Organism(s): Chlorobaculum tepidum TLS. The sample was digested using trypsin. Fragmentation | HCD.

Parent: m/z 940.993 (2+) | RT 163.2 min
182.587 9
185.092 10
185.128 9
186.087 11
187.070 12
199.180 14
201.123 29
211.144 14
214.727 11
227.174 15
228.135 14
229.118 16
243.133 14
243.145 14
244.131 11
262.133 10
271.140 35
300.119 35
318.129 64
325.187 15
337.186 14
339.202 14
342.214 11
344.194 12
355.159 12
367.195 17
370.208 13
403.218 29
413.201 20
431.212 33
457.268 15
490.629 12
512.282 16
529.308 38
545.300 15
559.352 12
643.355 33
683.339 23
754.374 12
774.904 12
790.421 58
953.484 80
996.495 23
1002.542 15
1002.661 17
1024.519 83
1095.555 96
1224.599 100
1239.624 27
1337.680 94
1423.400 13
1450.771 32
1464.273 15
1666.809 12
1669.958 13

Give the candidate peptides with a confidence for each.
TTDILLEAAYFNPASVR
P(correct): 99%

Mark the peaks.
185.092  b2-H2O
199.180  int(IL-CO)
201.123  int(DI-CO)
227.174  int(IL)
229.118  int(DI)
243.133  int(LE)
300.119  b3-H2O
318.129  b3
344.194  y3-NH3
403.218  a4
413.201  b4-H2O
431.212  b4
512.282  y5-NH3
529.308  y5
643.355  y6
790.421  y7
953.484  y8
1024.519  y9
1095.555  y10
1224.599  y11
1337.680  y12
1450.771  y13

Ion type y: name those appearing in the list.
y5, y6, y7, y8, y9, y10, y11, y12 and y13.

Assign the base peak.
At m/z 1224.599 the ion is y11, which denotes the last 11 residues (EAAYFNPASVR), charge 1+.